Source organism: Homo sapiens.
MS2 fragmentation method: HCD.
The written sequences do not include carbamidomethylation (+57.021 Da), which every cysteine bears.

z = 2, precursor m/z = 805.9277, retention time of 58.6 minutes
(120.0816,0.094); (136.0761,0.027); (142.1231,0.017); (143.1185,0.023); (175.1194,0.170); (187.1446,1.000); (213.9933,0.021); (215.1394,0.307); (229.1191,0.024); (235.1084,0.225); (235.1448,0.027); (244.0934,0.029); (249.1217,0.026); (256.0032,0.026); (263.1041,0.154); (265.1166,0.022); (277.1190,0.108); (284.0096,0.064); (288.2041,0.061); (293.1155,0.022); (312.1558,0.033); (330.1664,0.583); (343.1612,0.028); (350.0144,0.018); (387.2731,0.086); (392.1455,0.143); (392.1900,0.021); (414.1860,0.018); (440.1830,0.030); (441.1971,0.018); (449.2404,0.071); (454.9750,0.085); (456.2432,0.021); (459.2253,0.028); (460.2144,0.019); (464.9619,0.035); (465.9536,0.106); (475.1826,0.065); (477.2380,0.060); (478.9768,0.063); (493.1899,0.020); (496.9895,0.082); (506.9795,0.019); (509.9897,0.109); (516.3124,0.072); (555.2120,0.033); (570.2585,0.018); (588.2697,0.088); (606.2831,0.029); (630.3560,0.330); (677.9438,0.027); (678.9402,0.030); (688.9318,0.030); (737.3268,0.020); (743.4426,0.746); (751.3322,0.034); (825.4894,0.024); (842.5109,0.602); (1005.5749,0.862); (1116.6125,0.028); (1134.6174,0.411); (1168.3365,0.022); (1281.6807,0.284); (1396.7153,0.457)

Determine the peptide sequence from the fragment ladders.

Precursor neutral mass is 1609.841 Da (m/z 805.9277, charge state 2+).

Starting from water plus a proton (19.018), the y series reads from the C-terminus:
y1 175.1194: +156.1016 = R
y2 288.2041: +113.0847 = L/I
y3 387.2731: +99.0690 = V
y4 516.3124: +129.0393 = E
y5 630.3560: +114.0436 = N
y6 743.4426: +113.0866 = L/I
y7 842.5109: +99.0683 = V
y8 1005.5749: +163.0640 = Y
y9 1134.6174: +129.0425 = E
y10 1281.6807: +147.0633 = F
y11 1396.7153: +115.0346 = D
Difference between MH+ and the last y ion: 214.13 = maybe L/I + T; order not shown

Reading from the N-terminal end, the b series starts at a proton (1.007):
b2 215.1394: +214.1321 = maybe L/I + T; order not shown
b3 330.1664: +115.0270 = D
b4 477.2380: +147.0716 = F
b5 606.2831: +129.0451 = E

From these steps alone: [214.1321]DFEYVLNEVLR. Read L as L or I.

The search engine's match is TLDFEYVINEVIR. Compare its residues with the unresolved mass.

TL weighs 214.132, for the gap of 214.1321.
Its calculated mass is 1609.835 Da, and the precursor gives 1609.841.

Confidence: firm
Labelled peaks: [(120.08, "imm(F)"), (136.08, "imm(Y)"), (175.12, "y1+"), (187.14, "a2+"), (215.14, "b2+"), (229.12, "internal LD"), (235.11, "internal DF-CO"), (244.09, "internal NE"), (249.12, "internal FE-CO"), (263.10, "internal DF"), (265.12, "internal EY-CO"), (277.12, "internal FE"), (288.20, "y2+"), (293.12, "internal EY"), (312.16, "b3-H2O+"), (330.17, "b3+"), (343.16, "internal NEV"), (387.27, "y3+"), (392.15, "internal DFE"), (440.18, "internal FEY"), (449.24, "a4+"), (456.24, "internal VINE"), (459.23, "b4-H2O+"), (477.24, "b4+"), (516.31, "y4+"), (555.21, "internal DFEY"), (588.27, "b5-H2O+"), (606.28, "b5+"), (630.36, "y5+"), (743.44, "y6+"), (751.33, "b6-H2O+"), (825.49, "y7-NH3+"), (842.51, "y7+"), (1005.57, "y8+"), (1116.61, "y9-H2O+"), (1134.62, "y9+"), (1281.68, "y10+"), (1396.72, "y11+")]